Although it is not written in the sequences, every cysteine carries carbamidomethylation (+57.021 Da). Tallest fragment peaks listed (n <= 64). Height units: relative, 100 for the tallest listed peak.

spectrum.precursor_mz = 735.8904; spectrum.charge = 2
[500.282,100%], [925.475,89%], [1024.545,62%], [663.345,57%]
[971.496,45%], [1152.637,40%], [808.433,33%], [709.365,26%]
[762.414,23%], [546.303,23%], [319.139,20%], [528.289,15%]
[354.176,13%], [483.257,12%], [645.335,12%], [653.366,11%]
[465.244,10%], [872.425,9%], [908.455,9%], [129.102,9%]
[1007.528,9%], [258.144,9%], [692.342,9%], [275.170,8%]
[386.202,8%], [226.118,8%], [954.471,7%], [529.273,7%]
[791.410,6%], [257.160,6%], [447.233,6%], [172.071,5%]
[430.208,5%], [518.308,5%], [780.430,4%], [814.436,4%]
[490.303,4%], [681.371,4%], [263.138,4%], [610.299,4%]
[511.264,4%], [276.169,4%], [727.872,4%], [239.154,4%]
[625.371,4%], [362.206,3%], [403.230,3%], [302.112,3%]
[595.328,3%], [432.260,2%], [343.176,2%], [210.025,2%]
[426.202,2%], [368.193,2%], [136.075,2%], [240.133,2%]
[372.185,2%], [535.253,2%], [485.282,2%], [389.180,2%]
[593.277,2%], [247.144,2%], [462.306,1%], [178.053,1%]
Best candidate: NGFKVYVYPQQK
Probability: 99%
Other candidates: nothing close
Theoretical neutral mass: 1469.7667 Da; Precursor mass error: -0.3 ppm; Share of listed intensity explained: 87%; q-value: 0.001; Source protein: Exostosin-1 (EXT1, Q16394); Protein positions: 112-123; Organism: Homo sapiens
Labelled peaks:
[500.282,100%] y_4, [925.475,89%] y_7, [1024.545,62%] y_8, [663.345,57%] y_5
[971.496,45%] b_8, [1152.637,40%] y_9, [808.433,33%] b_7, [709.365,26%] b_6
[762.414,23%] y_6, [546.303,23%] b_5, [319.139,20%] b_3, [528.289,15%] b_5-H2O
[354.176,13%] PQQ internal, [483.257,12%] y_4-NH3, [645.335,12%] none, [653.366,11%] none
[465.244,10%] none, [872.425,9%] none, [908.455,9%] y_7-NH3, [129.102,9%] y_1-H2O
[1007.528,9%] none, [258.144,9%] y_2-NH3, [692.342,9%] b_6-NH3, [275.170,8%] y_2
[386.202,8%] y_3-NH3, [226.118,8%] PQ internal, [954.471,7%] b_8-NH3, [529.273,7%] b_5-NH3
[791.410,6%] b_7-NH3, [257.160,6%] y_2-H2O, [447.233,6%] b_4, [172.071,5%] b_2
[430.208,5%] b_4-NH3, [518.308,5%] a_5, [780.430,4%] none, [814.436,4%] none
[490.303,4%] KVYV internal, [681.371,4%] a_6, [263.138,4%] VY internal, [610.299,4%] none
[511.264,4%] none, [276.169,4%] FK internal, [727.872,4%] none, [239.154,4%] none
[625.371,4%] none, [362.206,3%] VYV internal, [403.230,3%] y_3, [302.112,3%] b_3-NH3
[595.328,3%] none, [432.260,2%] GFKV internal, [343.176,2%] none, [210.025,2%] none
[426.202,2%] YVY internal, [368.193,2%] none, [136.075,2%] imm. Y, [240.133,2%] none
[372.185,2%] none, [535.253,2%] none, [485.282,2%] none, [389.180,2%] YPQ internal
[593.277,2%] none, [247.144,2%] none, [462.306,1%] none, [178.053,1%] none

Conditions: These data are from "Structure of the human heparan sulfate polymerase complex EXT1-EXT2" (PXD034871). The sample was prepared from Homo sapiens. The sample: strain: FreeStyle 293-F; material: purified recombinant protein complex (EXT1-EXT2); genotype: co-expression of N-terminally truncated EXT1 and EXT2 (His-tagged, secreted); extract: in-gel trypsin digest. Proteins were proteolysed with trypsin. Instrument for these spectra: Q Exactive.